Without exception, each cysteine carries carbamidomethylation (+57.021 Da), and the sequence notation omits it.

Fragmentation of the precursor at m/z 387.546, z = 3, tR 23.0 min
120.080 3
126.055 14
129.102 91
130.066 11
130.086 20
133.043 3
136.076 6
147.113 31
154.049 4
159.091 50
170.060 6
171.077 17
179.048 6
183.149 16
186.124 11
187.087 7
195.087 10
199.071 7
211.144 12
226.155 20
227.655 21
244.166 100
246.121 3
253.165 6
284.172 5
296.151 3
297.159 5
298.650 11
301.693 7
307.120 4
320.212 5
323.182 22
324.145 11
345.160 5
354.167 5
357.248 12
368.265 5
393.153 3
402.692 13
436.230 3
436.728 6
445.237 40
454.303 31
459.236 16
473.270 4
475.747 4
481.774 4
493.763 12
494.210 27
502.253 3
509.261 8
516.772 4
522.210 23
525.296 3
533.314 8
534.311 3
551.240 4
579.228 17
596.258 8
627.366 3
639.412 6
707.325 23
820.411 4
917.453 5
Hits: {"(pyro)-ESWHGKPLPK": "90%"}
Calculated mass: 1159.6138 Da | Bond coverage: 8 of 9 | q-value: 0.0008 | Protein: Transketolase (TKT, P29401) | Organism: Homo sapiens | Residues whose order the peaks leave open: W3-H4
Annotated peaks:
- y1-H2O, 129.102
- y1-NH3, 130.086
- y1, 147.113
- immonium W, 159.091
- a2, 171.077
- int(PL-CO), 183.149
- int(GK), 186.124
- int(HG), 195.087
- b2, 199.071
- int(PL), 211.144
- y2-H2O, 226.155
- y4++, 227.655
- y2, 244.166
- int(WH-CO), 296.151
- y6++, 320.212
- int(HGK), 323.182
- int(WH), 324.145
- b6-H2O++, 345.160
- b6++, 354.167
- y3, 357.248
- b7++, 402.692
- y4, 454.303
- b8++, 459.236
- y8-NH3++, 473.270
- y8++, 481.774
- int(WHGK), 509.261
- b4, 522.210
- y9++, 525.296
- b5, 579.228
- y6, 639.412
- b6, 707.325
- b8, 917.453

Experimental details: Sample origin: Homo sapiens. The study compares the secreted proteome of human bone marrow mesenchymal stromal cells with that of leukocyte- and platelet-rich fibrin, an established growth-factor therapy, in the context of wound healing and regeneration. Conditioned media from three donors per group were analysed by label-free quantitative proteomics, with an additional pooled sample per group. Peptides were generated by digestion with trypsin. Fragmentation by HCD; spectra measured on LTQ Orbitrap Elite.